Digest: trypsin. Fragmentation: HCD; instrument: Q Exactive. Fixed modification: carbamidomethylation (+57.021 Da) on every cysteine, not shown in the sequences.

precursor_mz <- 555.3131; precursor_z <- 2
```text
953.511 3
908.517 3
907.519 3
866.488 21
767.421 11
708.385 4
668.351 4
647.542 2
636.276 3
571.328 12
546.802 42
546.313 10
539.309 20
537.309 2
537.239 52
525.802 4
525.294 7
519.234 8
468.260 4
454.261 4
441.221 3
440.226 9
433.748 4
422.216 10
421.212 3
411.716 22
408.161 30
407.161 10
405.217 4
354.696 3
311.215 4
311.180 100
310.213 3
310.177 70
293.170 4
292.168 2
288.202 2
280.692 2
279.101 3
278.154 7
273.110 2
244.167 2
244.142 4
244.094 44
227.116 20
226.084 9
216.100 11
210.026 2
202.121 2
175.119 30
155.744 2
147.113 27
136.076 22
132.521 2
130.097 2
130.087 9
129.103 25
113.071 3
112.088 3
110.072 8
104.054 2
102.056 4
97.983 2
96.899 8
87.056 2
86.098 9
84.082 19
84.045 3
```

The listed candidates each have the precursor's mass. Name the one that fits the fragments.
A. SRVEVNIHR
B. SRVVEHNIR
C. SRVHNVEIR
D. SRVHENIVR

Selected: B, SRVVEHNIR.

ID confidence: very high
Fragment assignments:
imm E-H2O 84.05
imm L/I 86.10
imm N 87.06
imm E 102.06
imm H 110.07
imm R-NH3 112.09
y_1 175.12
b_2-NH3 227.12
b_2 244.14
y_2 288.20
b_6++ 354.70
b_7++ 411.72
y_7++ 433.75
b_8++ 468.26
y_4 539.31
precursor-H2O++ 546.31
precursor-NH3++ 546.80
b_5 571.33
y_5 668.35
b_6 708.39
y_6 767.42
y_7 866.49